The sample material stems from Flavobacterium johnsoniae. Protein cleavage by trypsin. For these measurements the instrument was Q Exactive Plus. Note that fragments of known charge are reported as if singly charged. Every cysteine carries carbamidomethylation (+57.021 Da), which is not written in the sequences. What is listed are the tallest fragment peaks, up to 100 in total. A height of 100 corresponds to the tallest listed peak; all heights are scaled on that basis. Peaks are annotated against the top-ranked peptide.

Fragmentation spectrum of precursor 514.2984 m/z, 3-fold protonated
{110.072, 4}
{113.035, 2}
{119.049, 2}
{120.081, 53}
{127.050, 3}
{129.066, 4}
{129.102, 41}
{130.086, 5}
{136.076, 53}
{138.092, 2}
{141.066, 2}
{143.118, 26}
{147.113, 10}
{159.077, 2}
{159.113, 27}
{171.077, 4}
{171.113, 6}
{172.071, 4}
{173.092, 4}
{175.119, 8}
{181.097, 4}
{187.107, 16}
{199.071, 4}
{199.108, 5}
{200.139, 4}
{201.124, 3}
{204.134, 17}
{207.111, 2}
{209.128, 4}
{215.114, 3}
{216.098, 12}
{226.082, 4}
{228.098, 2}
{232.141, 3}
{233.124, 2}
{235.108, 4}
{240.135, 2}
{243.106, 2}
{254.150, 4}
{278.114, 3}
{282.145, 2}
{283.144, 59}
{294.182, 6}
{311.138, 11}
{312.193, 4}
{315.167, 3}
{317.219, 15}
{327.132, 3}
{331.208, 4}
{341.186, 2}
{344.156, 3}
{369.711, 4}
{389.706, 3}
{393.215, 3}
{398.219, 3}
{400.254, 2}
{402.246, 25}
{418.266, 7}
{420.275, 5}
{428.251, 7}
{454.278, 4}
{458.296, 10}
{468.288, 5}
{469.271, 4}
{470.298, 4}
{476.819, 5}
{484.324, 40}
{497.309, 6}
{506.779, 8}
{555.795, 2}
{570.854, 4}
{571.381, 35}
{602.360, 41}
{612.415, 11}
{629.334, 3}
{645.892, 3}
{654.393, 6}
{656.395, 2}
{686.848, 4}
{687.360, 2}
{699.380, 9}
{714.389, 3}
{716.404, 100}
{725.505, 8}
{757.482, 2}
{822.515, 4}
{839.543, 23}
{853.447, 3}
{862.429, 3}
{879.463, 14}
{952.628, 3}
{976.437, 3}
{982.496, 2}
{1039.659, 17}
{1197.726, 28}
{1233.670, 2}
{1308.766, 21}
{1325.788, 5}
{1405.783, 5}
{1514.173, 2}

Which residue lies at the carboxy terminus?
R, arginine.

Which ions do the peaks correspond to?
y_1 175.119; b_2-NH3 199.071; b_2 216.098; SIN internal 315.167; b_3-NH3 327.132; b_3 344.156; y_7 2+ 420.275; SINL internal 428.251; y_8 2+ 476.819; y_4 484.324; y_10 2+ 570.854; y_5 612.415; y_12-H2O 2+ 654.393; y_6 725.505; y_7-NH3 822.515; y_7 839.543; y_8 952.628; y_9 1039.659; y_11 1197.726; y_12-NH3 1308.766; y_12 1325.788

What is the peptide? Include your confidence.
1) TNQGTSINLKPIVR | high

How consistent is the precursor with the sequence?
Calc. m/z 514.2984, error +0.1 ppm.

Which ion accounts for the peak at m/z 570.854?
Peak m/z 570.854 -> y_10 2+: the last 10 residues (TSINLKPIVR), charge 2+.

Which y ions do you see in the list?
y1, y4, y5, y6, y7, y8, y9, y10, y11 and y12.